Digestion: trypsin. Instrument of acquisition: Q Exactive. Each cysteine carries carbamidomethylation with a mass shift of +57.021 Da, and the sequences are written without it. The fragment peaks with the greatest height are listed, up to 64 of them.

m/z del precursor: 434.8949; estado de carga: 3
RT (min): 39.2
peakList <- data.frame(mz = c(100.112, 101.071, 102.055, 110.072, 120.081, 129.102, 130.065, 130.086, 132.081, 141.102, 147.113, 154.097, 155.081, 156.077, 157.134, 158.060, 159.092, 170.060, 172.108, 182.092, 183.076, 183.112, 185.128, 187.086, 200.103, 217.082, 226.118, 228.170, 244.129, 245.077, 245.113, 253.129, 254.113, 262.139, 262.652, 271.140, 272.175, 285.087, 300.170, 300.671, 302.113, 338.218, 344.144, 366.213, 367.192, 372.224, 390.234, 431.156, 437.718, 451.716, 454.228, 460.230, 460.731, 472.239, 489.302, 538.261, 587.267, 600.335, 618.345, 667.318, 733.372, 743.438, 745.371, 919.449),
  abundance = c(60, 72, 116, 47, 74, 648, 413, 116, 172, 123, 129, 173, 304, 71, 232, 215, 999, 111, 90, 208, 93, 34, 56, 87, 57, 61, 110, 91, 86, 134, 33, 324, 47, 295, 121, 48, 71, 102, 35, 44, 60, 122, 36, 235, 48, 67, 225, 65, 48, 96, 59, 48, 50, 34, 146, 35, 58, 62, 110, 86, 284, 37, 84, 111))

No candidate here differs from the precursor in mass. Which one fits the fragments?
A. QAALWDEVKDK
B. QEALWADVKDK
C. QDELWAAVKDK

QAALWDEVKDK, listed as A.

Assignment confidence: 99%
Labelled peaks:
  101.071 a1
  102.055 immonium E
  129.102 y1-H2O
  130.086 y1-NH3
  147.113 y1
  157.134 internal AL-CO
  159.092 immonium W
  172.108 a2
  182.092 b2-H2O
  183.076 b2-NH3
  185.128 internal AL
  200.103 b2
  217.082 internal DE-CO
  228.170 internal VK
  244.129 y2-H2O
  245.077 internal DE
  245.113 y2-NH3
  253.129 b3-H2O
  254.113 b3-NH3
  262.139 y2
  271.140 b3
  272.175 internal LW-CO
  300.170 internal LW
  300.671 y5-H2O²⁺
  302.113 internal WD
  344.144 internal DEV
  366.213 b4-H2O
  367.192 y6²⁺
  372.224 y3-H2O
  390.234 y3
  431.156 internal WDE
  451.716 y7-NH3²⁺
  460.230 y7²⁺
  460.731 y7²⁺ 13C
  472.239 internal DEVK
  489.302 y4
  600.335 y5-H2O
  618.345 y5
  667.318 b6-H2O
  733.372 y6
  919.449 y7